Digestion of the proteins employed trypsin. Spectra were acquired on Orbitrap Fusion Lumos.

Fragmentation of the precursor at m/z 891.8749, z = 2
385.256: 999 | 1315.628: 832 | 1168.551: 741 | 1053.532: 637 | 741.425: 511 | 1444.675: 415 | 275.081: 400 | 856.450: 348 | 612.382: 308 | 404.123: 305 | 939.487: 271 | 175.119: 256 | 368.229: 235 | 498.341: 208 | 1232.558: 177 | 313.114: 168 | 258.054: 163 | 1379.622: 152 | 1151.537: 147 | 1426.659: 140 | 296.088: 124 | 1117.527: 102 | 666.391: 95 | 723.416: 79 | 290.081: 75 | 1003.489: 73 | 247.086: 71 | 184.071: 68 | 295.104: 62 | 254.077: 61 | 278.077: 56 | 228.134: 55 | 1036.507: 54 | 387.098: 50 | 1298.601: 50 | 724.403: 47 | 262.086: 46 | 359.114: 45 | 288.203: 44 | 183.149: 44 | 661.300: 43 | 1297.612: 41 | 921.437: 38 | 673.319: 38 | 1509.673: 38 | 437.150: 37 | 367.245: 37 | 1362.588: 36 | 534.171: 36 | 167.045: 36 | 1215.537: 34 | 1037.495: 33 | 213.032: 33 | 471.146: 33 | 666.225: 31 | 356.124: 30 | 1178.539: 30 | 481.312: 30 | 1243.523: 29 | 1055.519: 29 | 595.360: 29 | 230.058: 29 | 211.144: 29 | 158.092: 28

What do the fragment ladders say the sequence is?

Neutral precursor mass: 1781.735 Da, from m/z 891.8749 at charge 2+.

With water plus a proton (19.018) as the starting point, the y ladder from the C-terminus reads:
y1 175.119: +156.101 = R
y2 288.203: +113.084 = L/I
y3 385.256: +97.053 = P
y4 498.341: +113.085 = L/I
y5 612.382: +114.041 = N
y6 741.425: +129.043 = E
y7 856.450: +115.025 = D
y8 1003.489: +147.039 = M(+15.99)
y9 1117.527: +114.038 = N
y10 1232.558: +115.031 = D
y11 1379.622: +147.064 = F
Between the last y ion and the whole peptide (MH+): 403.12 = a gap that this step does not resolve

b-ion series, N-terminus onward, starting at 1.007 (a proton):
b2 275.081: +274.074 = tentatively C(+57.02) + N, order unknown
b3 404.123: +129.042 = E
b5 666.225: +262.102 = tentatively D + F, order unknown

Result: [274.074]EFDNM[Oxidation]DENLPLR, incomplete where a mass is shown. Read L as L or I.

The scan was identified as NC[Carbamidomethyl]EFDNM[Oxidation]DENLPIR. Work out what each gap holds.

- NC[Carbamidomethyl]: calculated 274.074, observed 274.074
Whole peptide: calculated 1781.735 Da, measured 1781.735.

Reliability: 0.99
Assigned peaks:
* 158.092 = y1-NH3
* 175.119 = y1
* 183.149 = internal-LP-CO
* 211.144 = internal-LP
* 228.134 = internal-NL
* 247.086 = a2
* 258.054 = b2-NH3
* 262.086 = internal-NM[Oxidation]
* 275.081 = b2
* 288.203 = y2
* 290.081 = internal-C[Carbamidomethyl]E
* 367.245 = y3-H2O
* 368.229 = y3-NH3
* 385.256 = y3
* 387.098 = b3-NH3
* 404.123 = b3
* 437.150 = internal-C[Carbamidomethyl]EF
* 481.312 = y4-NH3
* 498.341 = y4
* 534.171 = b4-NH3
* 595.360 = y5-NH3
* 612.382 = y5
* 666.225 = b5
* 723.416 = y6-H2O
* 724.403 = y6-NH3
* 741.425 = y6
* 856.450 = y7
* 939.487 = y8-CH4SO
* 1003.489 = y8
* 1053.532 = y9-CH4SO
* 1117.527 = y9
* 1168.551 = y10-CH4SO
* 1215.537 = y10-NH3
* 1232.558 = y10
* 1315.628 = y11-CH4SO
* 1362.588 = y11-NH3
* 1379.622 = y11
* 1444.675 = y12-CH4SO